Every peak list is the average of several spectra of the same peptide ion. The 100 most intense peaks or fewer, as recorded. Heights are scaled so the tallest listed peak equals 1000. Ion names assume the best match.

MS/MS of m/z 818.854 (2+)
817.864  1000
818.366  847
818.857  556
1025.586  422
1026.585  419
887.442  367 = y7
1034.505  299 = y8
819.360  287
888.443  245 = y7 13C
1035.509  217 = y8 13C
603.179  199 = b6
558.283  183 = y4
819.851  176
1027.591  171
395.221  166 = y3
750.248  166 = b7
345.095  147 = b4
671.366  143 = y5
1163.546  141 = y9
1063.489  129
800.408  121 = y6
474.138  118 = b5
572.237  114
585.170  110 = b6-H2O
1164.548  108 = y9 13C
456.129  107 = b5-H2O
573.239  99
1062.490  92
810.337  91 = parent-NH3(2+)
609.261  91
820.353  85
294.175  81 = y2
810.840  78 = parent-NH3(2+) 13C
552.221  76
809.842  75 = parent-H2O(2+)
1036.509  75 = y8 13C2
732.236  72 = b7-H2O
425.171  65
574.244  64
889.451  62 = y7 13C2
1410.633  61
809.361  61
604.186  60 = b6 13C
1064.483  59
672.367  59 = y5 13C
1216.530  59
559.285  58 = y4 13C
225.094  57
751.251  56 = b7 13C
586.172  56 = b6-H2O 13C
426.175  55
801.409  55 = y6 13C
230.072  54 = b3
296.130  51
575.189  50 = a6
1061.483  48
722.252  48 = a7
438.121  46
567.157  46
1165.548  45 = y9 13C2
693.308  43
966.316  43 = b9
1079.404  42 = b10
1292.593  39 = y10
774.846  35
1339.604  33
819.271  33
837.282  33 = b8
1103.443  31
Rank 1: GGDDEEFSELYTFK, 99%
Mods: none; Elemental formula: C73H101N15O28; Theoretical neutral mass: 1635.6940 Da; Explained intensity: 43%; Bond coverage: 10 of 13

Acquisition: Taxon: Zea mays. Fragmentation: CID.